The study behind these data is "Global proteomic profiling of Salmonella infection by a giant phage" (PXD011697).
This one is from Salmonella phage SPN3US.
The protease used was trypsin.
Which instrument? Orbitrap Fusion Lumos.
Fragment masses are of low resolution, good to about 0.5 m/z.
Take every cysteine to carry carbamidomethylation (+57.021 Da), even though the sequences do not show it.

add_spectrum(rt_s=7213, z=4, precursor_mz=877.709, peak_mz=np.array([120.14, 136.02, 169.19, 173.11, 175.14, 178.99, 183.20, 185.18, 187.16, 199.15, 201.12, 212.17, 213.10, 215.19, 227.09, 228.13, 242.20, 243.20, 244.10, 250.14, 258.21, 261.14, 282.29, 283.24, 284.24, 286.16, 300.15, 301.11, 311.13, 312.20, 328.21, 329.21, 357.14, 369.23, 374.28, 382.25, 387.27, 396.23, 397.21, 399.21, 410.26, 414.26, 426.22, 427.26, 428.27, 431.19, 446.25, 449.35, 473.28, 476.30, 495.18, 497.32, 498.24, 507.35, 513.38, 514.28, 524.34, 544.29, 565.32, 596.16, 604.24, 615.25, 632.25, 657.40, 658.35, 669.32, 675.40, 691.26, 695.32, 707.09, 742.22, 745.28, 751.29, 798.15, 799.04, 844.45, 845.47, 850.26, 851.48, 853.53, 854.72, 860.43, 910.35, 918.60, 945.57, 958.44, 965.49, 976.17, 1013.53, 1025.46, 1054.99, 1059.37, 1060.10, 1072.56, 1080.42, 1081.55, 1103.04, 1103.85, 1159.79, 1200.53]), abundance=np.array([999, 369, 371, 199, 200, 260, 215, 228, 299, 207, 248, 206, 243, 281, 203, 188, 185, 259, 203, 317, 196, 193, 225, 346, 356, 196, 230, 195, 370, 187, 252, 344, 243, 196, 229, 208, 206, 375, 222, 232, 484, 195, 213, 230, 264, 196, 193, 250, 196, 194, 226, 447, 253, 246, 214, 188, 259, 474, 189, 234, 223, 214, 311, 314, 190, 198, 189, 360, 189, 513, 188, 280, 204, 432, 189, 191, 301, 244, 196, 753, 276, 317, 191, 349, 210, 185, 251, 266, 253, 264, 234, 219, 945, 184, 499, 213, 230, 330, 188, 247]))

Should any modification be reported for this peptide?
No.

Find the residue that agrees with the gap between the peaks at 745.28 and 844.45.
The distance between the peaks is 99.17, which fits the residue mass of valine (V), 99.07.

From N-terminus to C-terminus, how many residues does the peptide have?
A total of 34 residues.

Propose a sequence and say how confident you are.
EAGAVSVVDNTFLSPALQNPLALGADLVLHSCTK - 0.99

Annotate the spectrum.
495.18 y(4)
632.25 y(5)
745.28 y(6)
844.45 y(7)
1072.56 y(9)
1200.53 y(11)
657.40 y(12)^2
798.15 y(15)^2
707.09 y(20)^3
1103.04 y(21)^2
1159.79 y(22)^2
201.12 b(2)
329.21 b(4)
428.27 b(5)
615.25 y(5)-NH3
311.13 b(4)-H2O
410.26 b(5)-H2O
497.32 b(6)-H2O
695.32 b(8)-H2O
1025.46 b(11)-H2O
173.11 a(2)
258.21 b(3) or b(6)^2
120.14 immonium F

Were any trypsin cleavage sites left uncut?
No.